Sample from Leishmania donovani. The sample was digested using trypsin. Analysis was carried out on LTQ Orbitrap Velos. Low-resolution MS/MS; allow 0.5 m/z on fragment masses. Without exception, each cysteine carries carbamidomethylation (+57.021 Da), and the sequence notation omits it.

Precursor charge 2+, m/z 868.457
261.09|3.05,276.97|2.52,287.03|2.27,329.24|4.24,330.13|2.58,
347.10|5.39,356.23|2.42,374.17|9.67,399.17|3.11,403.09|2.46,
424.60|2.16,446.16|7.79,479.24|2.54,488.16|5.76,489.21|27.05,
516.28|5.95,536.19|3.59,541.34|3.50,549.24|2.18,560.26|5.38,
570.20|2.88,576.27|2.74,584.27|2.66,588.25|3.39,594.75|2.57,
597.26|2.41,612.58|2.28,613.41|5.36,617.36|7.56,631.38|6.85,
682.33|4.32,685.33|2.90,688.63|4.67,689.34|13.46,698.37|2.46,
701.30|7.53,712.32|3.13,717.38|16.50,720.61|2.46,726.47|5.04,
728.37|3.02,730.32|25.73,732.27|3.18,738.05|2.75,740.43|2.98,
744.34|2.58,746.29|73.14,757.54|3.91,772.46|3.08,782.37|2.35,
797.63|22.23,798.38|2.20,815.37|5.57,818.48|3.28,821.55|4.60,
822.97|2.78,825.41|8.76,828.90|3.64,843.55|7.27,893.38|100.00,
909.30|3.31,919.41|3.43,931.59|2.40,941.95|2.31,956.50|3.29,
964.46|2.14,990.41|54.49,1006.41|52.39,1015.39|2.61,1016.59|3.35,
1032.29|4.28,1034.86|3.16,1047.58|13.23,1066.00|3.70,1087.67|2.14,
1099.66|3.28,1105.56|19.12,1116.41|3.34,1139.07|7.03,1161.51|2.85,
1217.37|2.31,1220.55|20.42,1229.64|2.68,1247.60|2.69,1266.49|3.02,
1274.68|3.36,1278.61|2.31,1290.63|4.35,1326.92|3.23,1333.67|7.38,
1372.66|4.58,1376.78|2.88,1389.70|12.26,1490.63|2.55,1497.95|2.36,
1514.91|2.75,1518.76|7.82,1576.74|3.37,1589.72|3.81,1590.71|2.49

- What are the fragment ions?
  {"347.10": "y3 +EAK", "446.16": "y4 +V", "689.34": "y6 +NE", "746.29": "y7 +G", "893.38": "y8 +F", "1006.41": "y9 +I", "1105.56": "y10 +V", "1220.55": "y11 +D", "1333.67": "y12 +L", "797.63": "y14²⁺ +PY", "403.09": "b4", "516.28": "b5 +L", "631.38": "b6 +D", "730.32": "b7 +V", "843.55": "b8 +I", "990.41": "b9 +F", "1047.58": "b10 +G", "1161.51": "b11 +N", "1290.63": "b12 +E", "1389.70": "b13 +V", "1518.76": "b14 +E", "1589.72": "b15 +A", "329.24": "y3-H2O", "728.37": "y7-H2O", "1576.74": "y14-NH3", "712.32": "b7-H2O", "825.41": "b8-H2O", "1372.66": "b13-NH3", "1590.71": "b15+i"}

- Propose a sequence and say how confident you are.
  AAPYLDVIFGNEVEAK
Match confidence: high, 99%

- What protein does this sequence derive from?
  Adenosine kinase (CGC20_7260, A0A504XHR4), residues 211 to 226 (not unique: other genes encoding it, 2).

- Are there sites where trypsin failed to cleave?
  No.

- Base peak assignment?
  The identity of the m/z 893.38 peak is y8: the last 8 residues (FGNEVEAK), charge 1+.